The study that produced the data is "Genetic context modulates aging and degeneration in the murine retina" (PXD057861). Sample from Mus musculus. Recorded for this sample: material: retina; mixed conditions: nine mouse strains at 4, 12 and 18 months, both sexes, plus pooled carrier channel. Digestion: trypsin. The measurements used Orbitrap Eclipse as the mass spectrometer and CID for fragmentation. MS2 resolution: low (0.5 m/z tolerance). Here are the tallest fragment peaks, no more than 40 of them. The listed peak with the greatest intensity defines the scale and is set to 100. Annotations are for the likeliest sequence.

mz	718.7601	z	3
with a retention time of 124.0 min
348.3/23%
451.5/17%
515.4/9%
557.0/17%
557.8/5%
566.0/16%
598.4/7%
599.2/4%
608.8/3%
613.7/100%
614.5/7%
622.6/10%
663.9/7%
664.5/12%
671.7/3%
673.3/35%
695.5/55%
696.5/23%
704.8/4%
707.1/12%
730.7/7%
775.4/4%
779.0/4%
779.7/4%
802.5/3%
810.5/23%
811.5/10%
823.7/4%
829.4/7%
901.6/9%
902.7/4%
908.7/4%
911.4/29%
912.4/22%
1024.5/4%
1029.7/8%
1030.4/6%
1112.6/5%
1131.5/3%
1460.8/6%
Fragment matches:
y3++ 348.3
b6++ or y1 451.5
b8++ 515.4
b9-H2O++ 557.0
b9++ 566.0
y2 598.4
b10-H2O++ 613.7
b10++ 622.6
b11-H2O++ 663.9
b11++ 673.3
y3 695.5
y3 isotope 696.5
b12++ 730.7
b13++ 779.0
b5 802.5
y4 810.5
y4 isotope 811.5
b6 901.6
b6 isotope 902.7
y5 911.4
y6 1024.5
b8 1029.7
b9-H2O 1112.6
Candidate: (tmtpro)-ILVGDVGATITDPFK(tmtpro)
Assignment confidence: 99%
Mass error: -0.4 ppm
Stretches of unproven order: I1-D5, G7-A8, F14-K15